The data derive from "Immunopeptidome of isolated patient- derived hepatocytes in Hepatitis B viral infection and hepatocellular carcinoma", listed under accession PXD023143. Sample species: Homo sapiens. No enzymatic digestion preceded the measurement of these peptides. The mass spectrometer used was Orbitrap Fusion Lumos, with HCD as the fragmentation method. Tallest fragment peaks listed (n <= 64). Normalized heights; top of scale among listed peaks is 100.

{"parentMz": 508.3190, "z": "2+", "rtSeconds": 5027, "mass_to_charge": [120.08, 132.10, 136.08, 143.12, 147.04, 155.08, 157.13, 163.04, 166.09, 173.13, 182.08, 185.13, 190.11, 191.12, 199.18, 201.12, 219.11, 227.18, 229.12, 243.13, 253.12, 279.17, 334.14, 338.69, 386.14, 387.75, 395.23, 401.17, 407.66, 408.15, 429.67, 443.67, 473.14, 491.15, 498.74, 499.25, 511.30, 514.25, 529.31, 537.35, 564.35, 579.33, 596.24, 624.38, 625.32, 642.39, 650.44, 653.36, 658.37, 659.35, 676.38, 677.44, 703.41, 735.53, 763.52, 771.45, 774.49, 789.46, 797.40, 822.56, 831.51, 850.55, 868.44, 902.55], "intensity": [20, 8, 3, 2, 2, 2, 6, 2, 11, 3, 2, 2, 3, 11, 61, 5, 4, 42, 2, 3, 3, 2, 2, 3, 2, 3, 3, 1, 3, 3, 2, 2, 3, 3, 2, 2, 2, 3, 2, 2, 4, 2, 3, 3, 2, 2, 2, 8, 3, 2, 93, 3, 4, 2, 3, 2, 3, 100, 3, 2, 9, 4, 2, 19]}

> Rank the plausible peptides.
IIIPRGLSF, 0.99

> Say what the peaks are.
m/z 120.08: imm(F)
m/z 166.09: y_1
m/z 173.13: LS-28 internal
m/z 199.18: a_2
m/z 201.12: LS internal
m/z 227.18: b_2
m/z 253.12: y_2
m/z 338.69: y_6^2+
m/z 395.23: y_7^2+
m/z 511.30: PRGLS internal
m/z 579.33: y_5
m/z 650.44: b_6
m/z 658.37: y_6-18
m/z 659.35: y_6-17
m/z 676.38: y_6
m/z 735.53: a_7
m/z 763.52: b_7
m/z 771.45: y_7-18
m/z 789.46: y_7
m/z 822.56: a_8
m/z 850.55: b_8
m/z 902.55: y_8

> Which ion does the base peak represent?
m/z 789.46 represents y_7, namely the last 7 residues (IPRGLSF), charge 1+.

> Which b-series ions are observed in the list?
b2, b6, b7 and b8.